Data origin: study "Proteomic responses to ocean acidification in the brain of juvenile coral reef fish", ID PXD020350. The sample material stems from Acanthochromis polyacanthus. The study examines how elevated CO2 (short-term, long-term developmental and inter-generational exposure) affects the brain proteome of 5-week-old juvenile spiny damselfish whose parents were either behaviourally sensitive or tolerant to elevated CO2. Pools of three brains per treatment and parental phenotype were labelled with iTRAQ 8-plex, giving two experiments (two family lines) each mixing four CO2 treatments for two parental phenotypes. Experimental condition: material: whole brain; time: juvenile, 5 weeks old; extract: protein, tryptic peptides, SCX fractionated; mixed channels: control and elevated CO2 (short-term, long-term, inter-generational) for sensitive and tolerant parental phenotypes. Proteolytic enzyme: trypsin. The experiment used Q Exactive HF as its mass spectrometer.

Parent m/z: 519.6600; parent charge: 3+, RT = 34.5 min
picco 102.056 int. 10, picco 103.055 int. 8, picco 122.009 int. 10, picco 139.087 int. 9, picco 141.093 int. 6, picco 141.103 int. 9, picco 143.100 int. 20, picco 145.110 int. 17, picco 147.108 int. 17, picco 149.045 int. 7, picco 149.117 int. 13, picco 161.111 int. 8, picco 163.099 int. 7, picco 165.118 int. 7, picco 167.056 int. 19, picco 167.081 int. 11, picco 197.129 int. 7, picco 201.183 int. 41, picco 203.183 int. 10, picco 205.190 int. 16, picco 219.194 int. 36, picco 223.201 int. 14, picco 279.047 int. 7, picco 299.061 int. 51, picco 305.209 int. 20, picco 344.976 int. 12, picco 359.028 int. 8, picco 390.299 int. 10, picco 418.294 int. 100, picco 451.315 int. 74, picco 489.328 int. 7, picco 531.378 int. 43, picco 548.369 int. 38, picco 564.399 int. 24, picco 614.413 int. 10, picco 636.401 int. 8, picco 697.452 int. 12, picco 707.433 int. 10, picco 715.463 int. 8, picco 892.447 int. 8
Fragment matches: 451.315 -> y1 | 548.369 -> y2 | 418.294 -> b1 | 531.378 -> b2 | 715.463 -> b4 | 697.452 -> b4-H2O | 390.299 -> a1 | 305.209 -> intact tag
Peptide call: (+304.21)-LLPSFFPK(+304.21), probability 99%
Mods: an iTRAQ 8-plex tag on the N-terminus and an iTRAQ 8-plex tag on K8
Precursor error: -0.4 ppm
Protein match: 5-oxoprolinase, ATP-hydrolysing (A0A3Q1FS04)
Location: 406-413
Taxon: Acanthochromis polyacanthus
Residues whose order the peaks leave open: P3-S4